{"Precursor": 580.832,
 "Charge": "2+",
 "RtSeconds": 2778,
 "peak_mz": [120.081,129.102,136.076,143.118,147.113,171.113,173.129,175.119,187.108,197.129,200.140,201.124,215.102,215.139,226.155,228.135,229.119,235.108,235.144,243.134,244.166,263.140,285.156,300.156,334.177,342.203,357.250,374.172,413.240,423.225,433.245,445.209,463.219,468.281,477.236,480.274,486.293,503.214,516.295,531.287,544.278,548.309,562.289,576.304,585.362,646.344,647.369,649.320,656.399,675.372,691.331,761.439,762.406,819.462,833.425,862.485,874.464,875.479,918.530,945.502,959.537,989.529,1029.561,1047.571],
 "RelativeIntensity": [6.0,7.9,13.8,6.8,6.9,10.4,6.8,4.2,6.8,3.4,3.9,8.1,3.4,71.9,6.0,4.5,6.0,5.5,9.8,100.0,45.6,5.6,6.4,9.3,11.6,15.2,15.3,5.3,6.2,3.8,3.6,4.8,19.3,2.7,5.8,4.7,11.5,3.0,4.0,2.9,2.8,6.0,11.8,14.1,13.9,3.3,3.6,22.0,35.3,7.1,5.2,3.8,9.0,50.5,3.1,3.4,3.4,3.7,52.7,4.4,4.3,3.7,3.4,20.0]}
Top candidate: IEVYAVELPK
Reliability: very high, 99%
Modified residues: none | Formula: C55H89N11O16 | Theoretical neutral mass: 1159.6489 Da | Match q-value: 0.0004 | Residues whose order the peaks leave open: none
Peak assignments:
* 129.10 = y1-H2O
* 136.08 = immonium Y
* 143.12 = int(AV-CO)
* 147.11 = y1
* 171.11 = int(AV)
* 201.12 = int(EV-CO)
* 215.14 = a2
* 226.16 = y2-H2O
* 229.12 = int(EV)
* 235.11 = int(YA)
* 235.14 = int(VY-CO)
* 243.13 = b2
* 244.17 = y2
* 263.14 = int(VY)
* 300.16 = int(AVE)
* 334.18 = int(VYA)
* 342.20 = b3
* 357.25 = y3
* 413.24 = int(AVEL)
* 433.25 = int(VYAV)
* 463.22 = int(EVYA)
* 468.28 = y4-H2O
* 486.29 = y4
* 548.31 = a5
* 576.30 = b5
* 585.36 = y5
* 656.40 = y6
* 675.37 = b6
* 819.46 = y7
* 918.53 = y8
* 1029.56 = y9-H2O
* 1047.57 = y9

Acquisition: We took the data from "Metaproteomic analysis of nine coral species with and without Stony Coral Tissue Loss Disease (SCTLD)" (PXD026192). Coral skeleton with tissue was lysed in 5% SDS by brushing and tip sonication, then reduced (DTT), alkylated (CAA) and trypsin-digested on micro S-traps; label-free bottom-up LC-MS/MS on an Orbitrap Fusion Lumos. Conditions of this sample: organism: Meandrina meandrites; material: coral nubbin (tissue with skeleton). Proteolysis was carried out with trypsin. Which instrument? Orbitrap Fusion Lumos.